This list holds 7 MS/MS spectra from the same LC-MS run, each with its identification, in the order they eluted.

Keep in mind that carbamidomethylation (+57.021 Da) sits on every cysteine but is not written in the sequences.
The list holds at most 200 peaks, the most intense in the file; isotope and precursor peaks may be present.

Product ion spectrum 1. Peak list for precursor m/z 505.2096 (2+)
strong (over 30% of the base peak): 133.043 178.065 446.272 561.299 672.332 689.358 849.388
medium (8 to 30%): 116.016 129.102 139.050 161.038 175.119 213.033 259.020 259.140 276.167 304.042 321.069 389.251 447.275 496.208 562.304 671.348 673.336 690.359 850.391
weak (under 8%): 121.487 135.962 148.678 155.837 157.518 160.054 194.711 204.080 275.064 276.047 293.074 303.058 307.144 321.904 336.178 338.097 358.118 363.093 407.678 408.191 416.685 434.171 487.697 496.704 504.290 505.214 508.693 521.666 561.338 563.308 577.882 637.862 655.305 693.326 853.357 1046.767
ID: CCQDGLTR 0.90
Bond coverage: 7 of 7
Observed mass: 1008.405 Da
Residues whose order the peaks leave open: none
Fragment annotation:
133.043 → a1
175.119 → y1
259.140 → y2-NH3
276.167 → y2
293.074 → a2
303.058 → b2-H2O
321.069 → b2
336.178 → y6-H2O^2
389.251 → y3
416.685 → y7-NH3^2
446.272 → y4
447.275 → y4 isotope
496.208 → prec-H2O^2
496.704 → prec-NH3^2
505.214 → prec^2
561.299 → y5
562.304 → y5 isotope
563.308 → y5 2nd isotope
671.348 → y6-H2O
672.332 → y6-NH3
673.336 → y6-NH3 isotope
689.358 → y6
690.359 → y6 isotope
849.388 → y7
850.391 → y7 isotope

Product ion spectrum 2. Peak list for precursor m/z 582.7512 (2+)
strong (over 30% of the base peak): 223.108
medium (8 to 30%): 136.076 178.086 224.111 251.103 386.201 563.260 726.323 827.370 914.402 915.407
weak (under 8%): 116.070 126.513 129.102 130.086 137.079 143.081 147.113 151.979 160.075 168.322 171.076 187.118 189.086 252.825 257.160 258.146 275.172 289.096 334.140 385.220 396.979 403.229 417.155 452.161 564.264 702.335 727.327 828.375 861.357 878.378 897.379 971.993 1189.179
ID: SYSTYCQQK 0.99
Bond coverage: 7 of 8
Observed mass: 1163.488 Da
Residues whose order the peaks leave open: S1-Y2
Fragment annotation:
129.102 → y1-H2O
130.086 → y1-NH3
136.076 → Y immonium
137.079 → Y immonium isotope
147.113 → y1
171.076 → internal-ST-H2O
189.086 → internal-ST
223.108 → a2
224.111 → a2 isotope
251.103 → b2
257.160 → y2-H2O
258.146 → y2-NH3
275.172 → y2
289.096 → internal-CQ
385.220 → y3-H2O
386.201 → y3-NH3
403.229 → y3
417.155 → internal-CQQ
452.161 → internal-YCQ
563.260 → y4
564.264 → y4 isotope
726.323 → y5
727.327 → y5 isotope
827.370 → y6
828.375 → y6 isotope
897.379 → y7-NH3
914.402 → y7
915.407 → y7 isotope

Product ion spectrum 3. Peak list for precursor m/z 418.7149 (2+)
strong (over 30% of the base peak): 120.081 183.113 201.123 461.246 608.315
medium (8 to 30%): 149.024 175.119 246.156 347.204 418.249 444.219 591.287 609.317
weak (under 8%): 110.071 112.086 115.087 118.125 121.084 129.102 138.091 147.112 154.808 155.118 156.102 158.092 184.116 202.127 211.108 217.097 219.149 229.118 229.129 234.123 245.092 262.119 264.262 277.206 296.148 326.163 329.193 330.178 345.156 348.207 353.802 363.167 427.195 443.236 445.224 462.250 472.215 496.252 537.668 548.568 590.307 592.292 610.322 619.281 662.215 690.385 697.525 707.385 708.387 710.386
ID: EVFNTAR 0.99
Bond coverage: 6 of 6
Observed mass: 835.415 Da
Residues whose order the peaks leave open: none
Fragment annotation:
112.086 → R-NH3 immonium
120.081 → F immonium
121.084 → F immonium isotope
158.092 → y1-NH3
175.119 → y1
201.123 → a2
202.127 → a2 isotope
211.108 → b2-H2O
229.118 → b2
229.129 → y2-NH3
234.123 → internal-FN-CO
246.156 → y2
262.119 → internal-FN
296.148 → y5-NH3^2
329.193 → y3-H2O
330.178 → y3-NH3
345.156 → internal-FNT-H2O
347.204 → y3
348.207 → y3 isotope
363.167 → internal-FNT
443.236 → y4-H2O
444.219 → y4-NH3
445.224 → y4-NH3 isotope
461.246 → y4
462.250 → y4 isotope
472.215 → b4-H2O
590.307 → y5-H2O
608.315 → y5
609.317 → y5 isotope
610.322 → y5 2nd isotope
707.385 → y6
708.387 → y6 isotope

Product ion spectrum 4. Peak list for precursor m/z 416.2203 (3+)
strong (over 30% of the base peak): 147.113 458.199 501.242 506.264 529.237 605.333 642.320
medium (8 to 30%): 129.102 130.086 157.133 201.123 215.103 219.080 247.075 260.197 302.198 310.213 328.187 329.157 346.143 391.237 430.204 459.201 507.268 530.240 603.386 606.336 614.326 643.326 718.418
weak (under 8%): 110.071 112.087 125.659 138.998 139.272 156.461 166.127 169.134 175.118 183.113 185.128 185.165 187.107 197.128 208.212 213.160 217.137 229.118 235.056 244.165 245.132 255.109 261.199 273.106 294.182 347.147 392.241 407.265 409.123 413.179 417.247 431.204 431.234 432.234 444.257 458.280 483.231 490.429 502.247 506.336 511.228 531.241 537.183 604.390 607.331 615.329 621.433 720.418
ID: RDGEALVDMLK 0.99
Bond coverage: 8 of 10
Observed mass: 1245.639 Da
Residues whose order the peaks leave open: R1-G3
Fragment annotation:
112.087 → R-NH3 immonium
129.102 → y1-H2O
130.086 → y1-NH3
147.113 → y1
157.133 → internal-AL-CO
185.128 → internal-AL
185.165 → internal-LV-CO
187.107 → internal-VD-CO
213.160 → internal-LV
215.103 → internal-VD
217.137 → internal-ML-CO
219.080 → internal-DM-CO
245.132 → internal-ML
247.075 → internal-DM
255.109 → b2-NH3
260.197 → y2
261.199 → y2 isotope
328.187 → internal-LVD
329.157 → b3
346.143 → internal-VDM
347.147 → internal-VDM isotope
391.237 → y3
392.241 → y3 isotope
430.204 → a4
431.204 → a4 isotope
458.199 → b4
459.201 → b4 isotope
501.242 → a5
502.247 → a5 isotope
506.264 → y4
507.268 → y4 isotope
511.228 → b5-H2O
529.237 → b5
530.240 → b5 isotope
531.241 → b5 2nd isotope
605.333 → y5
606.336 → y5 isotope
614.326 → a6
615.329 → a6 isotope
642.320 → b6
643.326 → b6 isotope
718.418 → y6

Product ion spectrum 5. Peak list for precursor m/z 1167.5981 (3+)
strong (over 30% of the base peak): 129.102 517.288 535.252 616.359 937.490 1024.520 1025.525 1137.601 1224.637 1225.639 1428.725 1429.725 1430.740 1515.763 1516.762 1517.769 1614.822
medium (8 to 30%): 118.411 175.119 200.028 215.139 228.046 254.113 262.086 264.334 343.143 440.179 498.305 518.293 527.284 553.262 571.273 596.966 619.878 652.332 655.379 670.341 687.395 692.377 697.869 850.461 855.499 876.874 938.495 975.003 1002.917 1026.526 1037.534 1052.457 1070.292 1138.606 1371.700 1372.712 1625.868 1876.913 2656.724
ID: ESGPSLVKPSQTLSLTCTVSGFSLSSYAVGWVR 0.99
Bond coverage: 16 of 32
Observed mass: 3499.772 Da
Residues whose order the peaks leave open: E1-L6, K8-T16, C17-T18, G30-V32
Fragment annotation:
175.119 → y1
215.139 → internal-TL
262.086 → internal-TC
440.179 → b5-H2O
517.288 → y4
518.293 → y4 isotope
527.284 → internal-PSQTL
553.262 → b6-H2O
571.273 → b6
616.359 → y5
652.332 → b7-H2O
670.341 → b7
687.395 → y6
697.869 → b14-NH3^2
850.461 → y7
937.490 → y8
938.495 → y8 isotope
1024.520 → y9
1025.525 → y9 isotope
1026.526 → y9 2nd isotope
1137.601 → y10
1138.606 → y10 isotope
1224.637 → y11
1225.639 → y11 isotope
1371.700 → y12
1372.712 → y12 isotope
1428.725 → y13
1429.725 → y13 isotope
1430.740 → y13 2nd isotope
1515.763 → y14
1516.762 → y14 isotope
1517.769 → y14 2nd isotope
1614.822 → y15
1625.868 → b16

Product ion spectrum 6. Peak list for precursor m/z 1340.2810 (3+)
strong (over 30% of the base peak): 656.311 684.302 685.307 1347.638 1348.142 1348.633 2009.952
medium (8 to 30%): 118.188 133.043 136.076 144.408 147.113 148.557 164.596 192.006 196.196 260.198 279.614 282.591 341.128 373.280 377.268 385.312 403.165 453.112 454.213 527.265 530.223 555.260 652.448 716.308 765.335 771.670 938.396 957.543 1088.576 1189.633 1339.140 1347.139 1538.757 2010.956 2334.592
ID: ESYCLEGVWTTPPSCLEPCTLSFDTMENNNLLLK 0.90
Bond coverage: 10 of 33
Observed mass: 4017.821 Da
Residues whose order the peaks leave open: E1-V8, W9-T11, P12-E17, P18-L21, S22-D24, E27-L31
Fragment annotation:
133.043 → C(cam) immonium
136.076 → Y immonium
147.113 → y1
260.198 → y2
373.280 → y3
403.165 → internal-CLE
555.260 → internal-PPSCL
684.302 → internal-PPSCLE
685.307 → internal-PPSCLE isotope
938.396 → b8
957.543 → y8
1088.576 → y9
1189.633 → y10
1347.139 → y23^2
1347.638 → y23^2 isotope
1348.142 → y23^2 2nd isotope
1348.633 → y23^2 3rd isotope
1538.757 → y13
2009.952 → y17
2010.956 → y17 isotope

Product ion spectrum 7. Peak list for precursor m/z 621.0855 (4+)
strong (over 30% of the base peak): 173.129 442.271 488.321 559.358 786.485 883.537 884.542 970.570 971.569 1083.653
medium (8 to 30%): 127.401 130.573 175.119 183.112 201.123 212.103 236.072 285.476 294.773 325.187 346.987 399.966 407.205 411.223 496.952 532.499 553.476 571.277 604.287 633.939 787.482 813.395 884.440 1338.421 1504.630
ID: VTASDPLEALGSEGALSPGGLASLLR 0.90
Bond coverage: 11 of 25
Observed mass: 2480.313 Da
Residues whose order the peaks leave open: V1-T2, A3-P6, L7-E8, L10-A15, G19-L21, S23-L25
Fragment annotation:
173.129 → a2
175.119 → y1
183.112 → b2-H2O
201.123 → b2
212.103 → internal-PGG
325.187 → internal-PGGL
411.223 → internal-PLEA
442.271 → y9^2
488.321 → y4
559.358 → y5
571.277 → b6
786.485 → y8
787.482 → y8 isotope
813.395 → b8
883.537 → y9
884.440 → b9
884.542 → y9 isotope
970.570 → y10
971.569 → y10 isotope
1083.653 → y11

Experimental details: The digest was prepared with trypsin. Acquired on Q Exactive.